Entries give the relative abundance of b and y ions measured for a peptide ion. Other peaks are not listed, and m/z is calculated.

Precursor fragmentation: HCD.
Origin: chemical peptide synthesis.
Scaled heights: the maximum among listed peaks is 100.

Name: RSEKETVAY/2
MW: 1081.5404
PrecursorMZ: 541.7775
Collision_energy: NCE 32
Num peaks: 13
182.081 100 y1
253.118 99 y2
315.664 18 b5^2
352.187 20 y3
366.188 52 b6^2
373.183 32 b3
415.722 64 b7^2
451.241 50 b8^2
501.278 34 b4
630.321 76 b5
731.368 48 b6
830.437 93 b7
901.474 27 b8

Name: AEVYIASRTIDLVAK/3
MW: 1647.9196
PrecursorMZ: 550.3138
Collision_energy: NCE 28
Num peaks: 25
147.113 7 y1
201.087 74 b2
218.150 13 y2
300.155 16 b3
317.218 3 y3
430.302 10 y4
445.740 1 b8^2
458.285 1 y8^2
463.219 2 b4
501.801 5 y9^2
537.319 29 y10^2
545.329 2 y5
576.303 1 b5
593.861 44 y11^2
647.340 1 b6
658.413 1 y6
675.393 94 y12^2
724.927 100 y13^2
759.461 1 y7
789.448 8 y14^2
991.521 1 b9
1002.594 1 y9
1073.631 1 y10
1186.715 1 y11
1219.632 1 b11

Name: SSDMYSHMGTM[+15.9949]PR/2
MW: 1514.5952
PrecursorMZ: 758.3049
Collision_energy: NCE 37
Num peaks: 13
175.071 4 b2
175.119 41 y1
272.172 17 y2
290.098 100 b3
421.139 7 b4
423.191 18 y7^2
466.707 5 y8^2
577.276 26 y5
708.317 31 y6
808.293 3 b7
845.376 17 y7
932.408 18 y8
1095.471 4 y9

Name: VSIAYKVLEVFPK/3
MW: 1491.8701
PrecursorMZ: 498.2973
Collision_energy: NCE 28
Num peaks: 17
147.113 7 y1
187.108 27 b2
244.166 27 y2
300.192 6 b3
391.234 9 y3
480.300 9 y8^2
490.302 9 y4
502.295 5 b9^2
561.832 20 y9^2
597.350 60 y10^2
619.345 9 y5
653.892 74 y11^2
697.408 100 y12^2
732.429 13 y6
831.497 16 y7
959.592 7 y8
1122.656 5 y9

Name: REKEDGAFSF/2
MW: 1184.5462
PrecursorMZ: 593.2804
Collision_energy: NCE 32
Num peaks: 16
166.086 72 y1
253.118 100 y2
286.151 9 b2
329.661 7 b5^2
358.172 3 b6^2
393.691 18 b7^2
400.187 8 y3
414.246 12 b3
467.225 24 b8^2
510.741 30 b9^2
543.289 18 b4
658.315 43 b5
715.337 18 b6
786.374 87 b7
933.442 59 b8
1020.474 12 b9